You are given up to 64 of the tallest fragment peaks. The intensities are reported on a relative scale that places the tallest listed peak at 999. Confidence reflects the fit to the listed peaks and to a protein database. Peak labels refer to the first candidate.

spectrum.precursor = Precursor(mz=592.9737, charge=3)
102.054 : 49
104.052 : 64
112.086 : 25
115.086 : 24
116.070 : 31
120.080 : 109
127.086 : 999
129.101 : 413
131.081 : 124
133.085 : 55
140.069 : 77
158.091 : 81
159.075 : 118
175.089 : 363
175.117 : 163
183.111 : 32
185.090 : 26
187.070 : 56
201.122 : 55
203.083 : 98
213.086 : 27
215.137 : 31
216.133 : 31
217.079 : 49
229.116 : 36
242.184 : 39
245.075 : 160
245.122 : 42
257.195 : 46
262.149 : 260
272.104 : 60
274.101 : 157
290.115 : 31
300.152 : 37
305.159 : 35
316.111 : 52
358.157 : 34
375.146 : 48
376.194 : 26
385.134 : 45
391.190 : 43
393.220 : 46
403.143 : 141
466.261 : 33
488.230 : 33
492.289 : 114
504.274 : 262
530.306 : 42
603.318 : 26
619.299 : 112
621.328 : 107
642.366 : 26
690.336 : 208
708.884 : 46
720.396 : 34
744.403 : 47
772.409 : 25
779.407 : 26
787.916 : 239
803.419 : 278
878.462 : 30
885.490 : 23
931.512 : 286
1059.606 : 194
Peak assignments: 102.054 (Imm-E), 104.052 (Imm-M), 112.086 (Imm-R-NH3), 131.081 (internal SA-CO), 158.091 (y1-NH3), 159.075 (internal SA), 175.089 (a2), 175.117 (y1), 187.070 (internal AD), 201.122 (internal DL-CO), 203.083 (b2), 217.079 (internal ES), 229.116 (internal DL), 242.184 (internal IK), 245.075 (internal DE), 245.122 (y2-NH3), 257.195 (internal KK), 262.149 (y2), 272.104 (b3-H2O), 274.101 (internal SAD), 290.115 (b3), 300.152 (internal LAD), 316.111 (internal ADE), 358.157 (internal DEI), 391.190 (y3), 403.143 (internal SADE), 466.261 (y8 2+), 504.274 (y4), 530.306 (y9 2+), 619.299 (y5), 642.366 (y11-H2O 2+), 690.336 (y6), 708.884 (y12 2+), 744.403 (y13 2+), 779.407 (y14-NH3 2+), 787.916 (y14 2+), 803.419 (y7), 931.512 (y8), 1059.606 (y9)
Putative peptide: AMSADEIKKLADLESR
Est. probability: 99%
Modified residues: none | Formula: C74H129N21O27S | Theoretical neutral mass: 1775.9087 Da | Precursor mass error: -5.3 ppm | Explained intensity: 63% | Cleavages seen: 12 of 15 | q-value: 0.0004 | Source protein: Large ribosomal subunit protein uL10 (rplJ, P41103) | Protein positions: 114-129 | Taxon: Streptomyces coelicolor | Observed mass: 1775.899 Da | Order taken from the database: A1-M2, D5-I7
Likely also present: ETSTSKFDGTVEVAFR/3 at m/z 591.96, with 393.220 (y3), 492.289 (y4), 621.328 (y5), 720.396 (y6), 878.462 (y8)

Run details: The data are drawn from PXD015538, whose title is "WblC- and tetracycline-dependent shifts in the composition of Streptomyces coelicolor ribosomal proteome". Source species: Streptomyces coelicolor A3(2). Sample conditions: strain: A3(2); material: 70S ribosome fraction; genotype: wblC deletion mutant; treatment: tetracycline; dose: 0.25 µg/ml; time: 2 h. Digest: trypsin. Instrument used: Q Exactive. Fragmentation used: HCD.